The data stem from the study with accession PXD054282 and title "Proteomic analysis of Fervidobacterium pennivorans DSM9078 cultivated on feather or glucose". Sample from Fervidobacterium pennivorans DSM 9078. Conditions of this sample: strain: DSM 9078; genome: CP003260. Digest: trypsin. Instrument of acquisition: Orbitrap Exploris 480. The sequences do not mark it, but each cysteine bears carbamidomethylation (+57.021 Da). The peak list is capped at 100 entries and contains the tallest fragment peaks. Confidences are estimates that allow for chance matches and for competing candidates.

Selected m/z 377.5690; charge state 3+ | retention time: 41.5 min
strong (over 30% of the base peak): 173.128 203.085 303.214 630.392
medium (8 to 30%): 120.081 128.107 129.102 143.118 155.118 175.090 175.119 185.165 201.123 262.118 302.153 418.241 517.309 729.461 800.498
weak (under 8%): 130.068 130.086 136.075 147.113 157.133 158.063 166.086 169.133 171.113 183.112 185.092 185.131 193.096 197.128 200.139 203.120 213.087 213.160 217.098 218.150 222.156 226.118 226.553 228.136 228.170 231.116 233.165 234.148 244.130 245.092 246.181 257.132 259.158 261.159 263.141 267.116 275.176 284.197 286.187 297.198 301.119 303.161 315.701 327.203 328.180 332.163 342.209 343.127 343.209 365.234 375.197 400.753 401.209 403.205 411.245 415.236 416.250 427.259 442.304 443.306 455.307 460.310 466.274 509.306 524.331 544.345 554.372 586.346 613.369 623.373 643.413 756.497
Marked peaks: y2 = 218.150, y4 = 416.250, y5 = 544.345, y6 = 643.413, y7 = 756.497, y9++ = 509.306, b2 = 261.159, y2-H2O = 200.139, y2-NH3 = 201.123, y8-NH3++ = 427.259, a2 = 233.165, immonium F = 120.081
ID: LFNIVKPTKA (confidence 90%)
Formula: C54H91N13O13 | Calculated monoisotopic mass: 1129.6859 Da | Explained intensity: 12% | Backbone bonds with an ion: 7 of 9 | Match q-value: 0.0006 | Protein match: Pantothenate synthetase (panC, H9UED8) | Position in protein: 135-144 | Precursor neutral mass: 1129.685 Da | Cleavage: one end was not made by the enzyme | Residues whose order the peaks leave open: P7-T8, K9-A10